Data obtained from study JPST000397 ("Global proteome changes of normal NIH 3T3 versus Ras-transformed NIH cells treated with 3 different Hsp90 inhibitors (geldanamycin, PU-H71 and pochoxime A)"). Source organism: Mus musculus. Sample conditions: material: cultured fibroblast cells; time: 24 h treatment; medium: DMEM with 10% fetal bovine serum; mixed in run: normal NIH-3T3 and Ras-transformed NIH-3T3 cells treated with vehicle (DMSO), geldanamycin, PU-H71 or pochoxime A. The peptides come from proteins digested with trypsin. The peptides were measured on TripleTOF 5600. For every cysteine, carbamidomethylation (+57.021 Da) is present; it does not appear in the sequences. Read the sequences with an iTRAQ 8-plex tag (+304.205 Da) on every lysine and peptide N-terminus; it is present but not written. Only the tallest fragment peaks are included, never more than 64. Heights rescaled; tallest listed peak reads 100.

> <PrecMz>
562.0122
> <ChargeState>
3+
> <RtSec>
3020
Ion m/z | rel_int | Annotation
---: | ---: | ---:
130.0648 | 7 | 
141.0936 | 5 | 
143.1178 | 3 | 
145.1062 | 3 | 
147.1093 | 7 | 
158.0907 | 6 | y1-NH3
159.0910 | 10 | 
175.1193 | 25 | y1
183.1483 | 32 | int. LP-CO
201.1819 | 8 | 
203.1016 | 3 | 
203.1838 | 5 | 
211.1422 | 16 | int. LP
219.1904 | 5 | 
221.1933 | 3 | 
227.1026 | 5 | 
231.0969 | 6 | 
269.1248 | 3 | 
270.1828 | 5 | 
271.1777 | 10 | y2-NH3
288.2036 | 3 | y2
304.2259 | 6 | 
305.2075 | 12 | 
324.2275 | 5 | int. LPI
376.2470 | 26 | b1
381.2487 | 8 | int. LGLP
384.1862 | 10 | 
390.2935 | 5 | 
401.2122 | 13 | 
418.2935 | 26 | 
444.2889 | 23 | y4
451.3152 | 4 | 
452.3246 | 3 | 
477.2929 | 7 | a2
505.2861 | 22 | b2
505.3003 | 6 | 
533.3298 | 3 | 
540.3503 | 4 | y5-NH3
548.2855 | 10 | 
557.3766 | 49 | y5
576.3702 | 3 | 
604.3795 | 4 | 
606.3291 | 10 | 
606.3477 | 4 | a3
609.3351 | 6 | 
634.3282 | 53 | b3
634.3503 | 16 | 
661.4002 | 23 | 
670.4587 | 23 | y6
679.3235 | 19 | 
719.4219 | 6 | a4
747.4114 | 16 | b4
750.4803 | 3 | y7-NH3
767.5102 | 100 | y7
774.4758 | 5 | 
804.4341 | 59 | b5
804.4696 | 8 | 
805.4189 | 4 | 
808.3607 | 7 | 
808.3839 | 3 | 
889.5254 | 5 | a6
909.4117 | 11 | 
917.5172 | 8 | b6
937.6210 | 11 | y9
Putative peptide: AEELGLPILGVLR, probability 0.99
Elemental formula: C70[13C]7H134N19[15N]O21
Calculated monoisotopic mass: 1683.0238 Da
Precursor error: -5.3 ppm
Matched intensity: 64%
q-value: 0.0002
Precursor neutral mass: 1683.015 Da